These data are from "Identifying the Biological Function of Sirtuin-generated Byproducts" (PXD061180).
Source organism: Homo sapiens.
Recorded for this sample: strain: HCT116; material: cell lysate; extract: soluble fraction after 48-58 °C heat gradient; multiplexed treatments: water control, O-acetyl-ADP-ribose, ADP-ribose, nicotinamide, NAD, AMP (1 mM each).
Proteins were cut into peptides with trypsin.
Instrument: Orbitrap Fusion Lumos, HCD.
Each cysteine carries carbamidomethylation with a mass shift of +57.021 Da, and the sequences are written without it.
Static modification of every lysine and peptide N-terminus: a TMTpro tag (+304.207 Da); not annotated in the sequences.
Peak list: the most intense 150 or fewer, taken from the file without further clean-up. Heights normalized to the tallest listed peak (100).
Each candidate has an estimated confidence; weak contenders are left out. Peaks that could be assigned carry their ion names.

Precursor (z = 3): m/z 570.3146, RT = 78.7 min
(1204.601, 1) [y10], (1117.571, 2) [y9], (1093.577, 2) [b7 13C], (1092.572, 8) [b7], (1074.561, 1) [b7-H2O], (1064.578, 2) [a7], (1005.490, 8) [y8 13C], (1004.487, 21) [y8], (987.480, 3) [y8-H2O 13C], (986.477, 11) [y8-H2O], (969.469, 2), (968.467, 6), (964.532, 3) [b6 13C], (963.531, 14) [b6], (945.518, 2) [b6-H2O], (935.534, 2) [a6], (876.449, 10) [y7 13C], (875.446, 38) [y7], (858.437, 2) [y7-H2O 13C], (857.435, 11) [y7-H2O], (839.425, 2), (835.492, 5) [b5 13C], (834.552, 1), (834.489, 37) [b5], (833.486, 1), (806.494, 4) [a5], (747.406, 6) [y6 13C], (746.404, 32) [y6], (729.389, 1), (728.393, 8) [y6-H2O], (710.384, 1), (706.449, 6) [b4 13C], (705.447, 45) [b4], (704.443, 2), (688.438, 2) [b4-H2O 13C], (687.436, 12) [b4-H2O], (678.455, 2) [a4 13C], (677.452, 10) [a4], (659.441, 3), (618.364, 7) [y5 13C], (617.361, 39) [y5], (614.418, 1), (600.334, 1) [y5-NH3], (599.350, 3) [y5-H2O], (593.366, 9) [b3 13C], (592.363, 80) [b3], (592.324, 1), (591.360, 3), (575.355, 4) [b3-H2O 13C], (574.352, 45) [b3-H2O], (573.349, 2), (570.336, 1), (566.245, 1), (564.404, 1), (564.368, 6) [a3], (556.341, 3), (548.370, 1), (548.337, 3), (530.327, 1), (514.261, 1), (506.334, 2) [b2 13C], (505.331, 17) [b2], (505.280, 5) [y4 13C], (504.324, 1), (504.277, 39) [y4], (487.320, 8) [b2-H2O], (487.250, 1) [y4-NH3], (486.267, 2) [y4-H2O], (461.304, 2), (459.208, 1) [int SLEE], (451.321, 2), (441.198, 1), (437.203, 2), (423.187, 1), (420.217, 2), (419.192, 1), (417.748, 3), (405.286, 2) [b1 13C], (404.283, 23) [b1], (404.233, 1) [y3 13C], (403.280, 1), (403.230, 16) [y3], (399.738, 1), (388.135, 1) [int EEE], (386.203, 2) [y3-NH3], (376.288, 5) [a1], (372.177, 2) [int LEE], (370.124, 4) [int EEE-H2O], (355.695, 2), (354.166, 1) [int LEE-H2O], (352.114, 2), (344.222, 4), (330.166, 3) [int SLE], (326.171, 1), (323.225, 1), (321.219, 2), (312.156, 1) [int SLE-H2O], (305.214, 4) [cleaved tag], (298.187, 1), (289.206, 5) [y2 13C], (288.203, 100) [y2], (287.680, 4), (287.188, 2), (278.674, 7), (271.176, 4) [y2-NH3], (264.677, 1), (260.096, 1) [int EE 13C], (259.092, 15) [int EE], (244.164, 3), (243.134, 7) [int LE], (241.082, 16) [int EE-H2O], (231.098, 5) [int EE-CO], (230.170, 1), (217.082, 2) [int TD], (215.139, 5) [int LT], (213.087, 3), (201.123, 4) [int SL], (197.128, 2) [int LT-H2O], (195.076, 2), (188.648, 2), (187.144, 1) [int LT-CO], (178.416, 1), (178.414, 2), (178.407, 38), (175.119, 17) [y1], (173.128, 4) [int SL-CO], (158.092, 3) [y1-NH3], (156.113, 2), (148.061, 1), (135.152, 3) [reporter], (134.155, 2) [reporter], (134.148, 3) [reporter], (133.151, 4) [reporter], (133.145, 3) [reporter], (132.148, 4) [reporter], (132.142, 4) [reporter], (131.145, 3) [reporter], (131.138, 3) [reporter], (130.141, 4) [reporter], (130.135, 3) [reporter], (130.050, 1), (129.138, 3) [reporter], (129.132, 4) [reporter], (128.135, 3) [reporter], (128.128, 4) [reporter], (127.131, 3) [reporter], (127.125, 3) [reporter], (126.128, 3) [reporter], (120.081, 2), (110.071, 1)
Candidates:
- VTSLEEELTDLR - near certain
Mods: only the fixed ones
Precursor mass error: +0.3 ppm
Share of listed intensity explained: 86%
Bonds covered: 11 of 11
Protein match: FK506-binding protein 15 (FKBP15, Q5T1M5)
Protein positions: 722-733
Residues the ladder does not order: none